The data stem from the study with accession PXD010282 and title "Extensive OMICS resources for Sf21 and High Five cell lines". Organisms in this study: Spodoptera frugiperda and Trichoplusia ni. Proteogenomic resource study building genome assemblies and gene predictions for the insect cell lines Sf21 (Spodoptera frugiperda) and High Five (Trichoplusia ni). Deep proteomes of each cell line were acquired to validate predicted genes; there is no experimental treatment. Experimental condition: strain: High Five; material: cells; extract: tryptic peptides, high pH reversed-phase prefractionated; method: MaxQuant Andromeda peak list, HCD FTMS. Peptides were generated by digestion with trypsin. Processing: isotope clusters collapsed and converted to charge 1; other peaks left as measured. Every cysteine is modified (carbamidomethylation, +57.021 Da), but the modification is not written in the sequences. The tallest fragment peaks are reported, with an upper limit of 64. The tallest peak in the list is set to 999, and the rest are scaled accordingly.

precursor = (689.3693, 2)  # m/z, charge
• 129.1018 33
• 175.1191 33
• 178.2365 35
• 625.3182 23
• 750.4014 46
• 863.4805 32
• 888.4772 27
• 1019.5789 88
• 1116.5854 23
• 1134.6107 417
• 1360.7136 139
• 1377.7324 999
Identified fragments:
y1 +R	175.1191
y6	750.4014
y7 +L	863.4805
y8 +R	1019.5789
y9 +D	1134.6107
y10^2 +D	625.3182
b9	1116.5854
precursor	1377.7324
Suggested sequence: KDDRLPMFLSR (prob. 0.99)
Molecular formula: C60H100N18O17S; Error: +0.4 ppm; Matched intensity: 88%; Bonds covered: 7 of 10; Measured neutral mass: 1376.724 Da; Stretches of unproven order: P6-L9